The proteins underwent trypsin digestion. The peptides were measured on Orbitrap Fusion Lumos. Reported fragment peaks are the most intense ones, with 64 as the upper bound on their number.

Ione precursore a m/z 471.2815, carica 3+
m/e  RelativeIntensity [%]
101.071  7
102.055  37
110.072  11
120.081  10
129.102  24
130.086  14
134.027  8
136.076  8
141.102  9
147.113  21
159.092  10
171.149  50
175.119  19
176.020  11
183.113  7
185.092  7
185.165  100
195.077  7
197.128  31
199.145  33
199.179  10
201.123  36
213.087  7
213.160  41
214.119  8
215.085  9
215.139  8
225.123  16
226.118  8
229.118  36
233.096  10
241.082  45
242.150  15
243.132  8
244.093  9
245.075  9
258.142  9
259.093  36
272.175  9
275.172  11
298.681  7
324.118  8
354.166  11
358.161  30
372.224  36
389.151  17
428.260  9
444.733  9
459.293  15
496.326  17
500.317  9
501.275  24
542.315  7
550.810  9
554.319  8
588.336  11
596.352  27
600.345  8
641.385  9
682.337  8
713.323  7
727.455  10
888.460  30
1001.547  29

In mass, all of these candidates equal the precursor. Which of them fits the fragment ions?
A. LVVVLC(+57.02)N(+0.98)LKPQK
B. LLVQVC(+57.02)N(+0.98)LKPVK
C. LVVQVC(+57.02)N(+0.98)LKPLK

Answer: A
In terms of matched b and y ions, the counts are 11 for A, 1 for B and 4 for C.

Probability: 98%
Ions assigned: {"185.165": "a2", "213.160": "b2", "372.224": "y3", "888.460": "y7", "1001.547": "y8", "129.102": "y1-18", "501.275": "y8^2+", "147.113": "y1", "389.151": "int(LC(+57.02)N(+0.98))", "242.150": "y4-17^2+", "130.086": "y1-17", "275.172": "y2", "444.733": "y7^2+", "258.142": "y2-17", "550.810": "y9^2+", "500.317": "y4", "600.345": "y10^2+", "101.071": "imm(Q)"}